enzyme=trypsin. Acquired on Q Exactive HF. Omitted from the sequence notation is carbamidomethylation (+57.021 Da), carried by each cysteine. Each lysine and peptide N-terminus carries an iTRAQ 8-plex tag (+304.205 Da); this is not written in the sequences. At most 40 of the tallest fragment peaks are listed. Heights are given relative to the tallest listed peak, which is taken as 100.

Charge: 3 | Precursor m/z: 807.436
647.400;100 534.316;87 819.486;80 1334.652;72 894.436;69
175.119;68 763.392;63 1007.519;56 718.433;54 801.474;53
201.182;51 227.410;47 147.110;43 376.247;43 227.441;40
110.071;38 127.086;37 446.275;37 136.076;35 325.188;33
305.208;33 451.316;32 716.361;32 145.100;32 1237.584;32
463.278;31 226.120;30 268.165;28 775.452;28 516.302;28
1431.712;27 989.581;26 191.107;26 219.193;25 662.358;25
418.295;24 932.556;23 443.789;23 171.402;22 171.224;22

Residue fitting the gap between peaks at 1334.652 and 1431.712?
Difference 97.060, in line with proline (P) (residue mass 97.053).

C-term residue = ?
Arginine [R].

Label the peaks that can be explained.
175.119  y1 +R
446.275  y4 +VTA
662.358  y6 +SE
763.392  y7 +T
894.436  y8 +M
1007.519  y9 +L
1334.652  y12 +PTE
1431.712  y13 +P
716.361  y13++
376.247  b1 +A
463.278  b2 +S
534.316  b3 +A
647.400  b4 +L
718.433  b5 +A
819.486  b6 +T
932.556  b7 +I
989.581  b8 +G
516.302  b3-H2O
801.474  b6-H2O
268.165  IGP internal

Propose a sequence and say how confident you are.
- ASALATIGPPTELMTSEVTAR (prob. 0.99)

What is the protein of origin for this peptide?
Collagen alpha-1(XIV) chain (COL14A1, A0A452FPV4), residues 347 to 367; number of other genes with the same peptide: 8.

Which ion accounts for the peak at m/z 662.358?
m/z 662.358 is identified as y6, representing the last 6 residues (SEVTAR), charge 1+.

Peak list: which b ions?
b1, b2, b3, b4, b5, b6, b7 and b8.